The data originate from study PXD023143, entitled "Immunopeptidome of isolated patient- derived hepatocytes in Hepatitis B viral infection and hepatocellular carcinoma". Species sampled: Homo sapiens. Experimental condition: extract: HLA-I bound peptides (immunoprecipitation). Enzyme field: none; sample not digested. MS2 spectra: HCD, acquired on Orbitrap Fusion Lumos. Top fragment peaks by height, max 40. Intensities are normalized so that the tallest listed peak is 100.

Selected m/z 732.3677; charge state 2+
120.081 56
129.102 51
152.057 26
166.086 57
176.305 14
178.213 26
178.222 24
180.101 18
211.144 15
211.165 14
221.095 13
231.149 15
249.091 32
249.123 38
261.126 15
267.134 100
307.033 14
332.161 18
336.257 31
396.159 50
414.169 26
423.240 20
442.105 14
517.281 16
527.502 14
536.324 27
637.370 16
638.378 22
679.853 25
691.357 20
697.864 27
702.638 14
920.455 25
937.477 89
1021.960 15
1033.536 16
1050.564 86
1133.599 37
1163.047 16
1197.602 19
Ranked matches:
  KFFLTNGEIM(ox)TF (99%)
Modified residues: oxidation on M10
Formula: C69H102N14O19S
Calculated monoisotopic mass: 1462.7166 Da
Matched intensity: 62%
Bonds covered: 7 of 11
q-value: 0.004
Species: Homo sapiens
Ion assignments: 120.081 = immonium F, 166.086 = y1, 221.095 = M(ox)T-28 internal, 249.091 = M(ox)T internal, 249.123 = y2-18, 261.126 = IM(ox) internal, 267.134 = y2, 396.159 = y3-18, 414.169 = y3, 423.240 = b3, 536.324 = b4, 637.370 = b5, 920.455 = b8-17, 937.477 = b8, 1033.536 = b9-17, 1050.564 = b9, 1133.599 = b10-64, 1197.602 = b10